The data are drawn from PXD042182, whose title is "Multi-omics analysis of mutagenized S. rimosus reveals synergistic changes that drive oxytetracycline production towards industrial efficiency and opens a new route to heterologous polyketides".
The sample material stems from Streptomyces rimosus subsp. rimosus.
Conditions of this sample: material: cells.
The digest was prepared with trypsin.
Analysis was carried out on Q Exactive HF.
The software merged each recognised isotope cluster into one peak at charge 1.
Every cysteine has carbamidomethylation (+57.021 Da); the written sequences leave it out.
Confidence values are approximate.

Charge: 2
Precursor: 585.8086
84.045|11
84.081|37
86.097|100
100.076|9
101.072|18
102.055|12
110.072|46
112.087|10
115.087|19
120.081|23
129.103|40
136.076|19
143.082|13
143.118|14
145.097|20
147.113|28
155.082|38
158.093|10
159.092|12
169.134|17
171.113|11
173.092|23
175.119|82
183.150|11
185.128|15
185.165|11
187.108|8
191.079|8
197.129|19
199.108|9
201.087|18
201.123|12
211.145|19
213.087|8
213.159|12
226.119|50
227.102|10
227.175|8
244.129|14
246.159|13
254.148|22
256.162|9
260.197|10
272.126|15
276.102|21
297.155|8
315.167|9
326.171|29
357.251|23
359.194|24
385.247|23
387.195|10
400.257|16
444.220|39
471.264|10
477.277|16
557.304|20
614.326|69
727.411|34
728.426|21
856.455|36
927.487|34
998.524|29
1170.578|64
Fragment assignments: E-H2O immonium 84.045, L/I immonium 86.097, E immonium 102.055, R-NH3 immonium 112.087, AA-CO internal 115.087, AA internal 143.082, LG-CO internal 143.118, a2 145.097, b2-H2O 155.082, y1-NH3 158.093, LG internal 171.113, b2 173.092, y1 175.119, AE internal 201.087, PD internal 213.087, b3-H2O 226.119, b3 244.129, AAE internal 272.126, b4-H2O 297.155, b4 315.167, y3 387.195, y4 444.220, y5 557.304, y8 856.455, y9 927.487, y10 998.524
Top hit: ATAAELGIGPDR
Confidence: firm
Molecular formula: C49H83N15O18 | Theoretical neutral mass: 1169.6041 Da | Species: Streptomyces rimosus | Residues the ladder does not order: A1-T2, E5-G7, P10-D11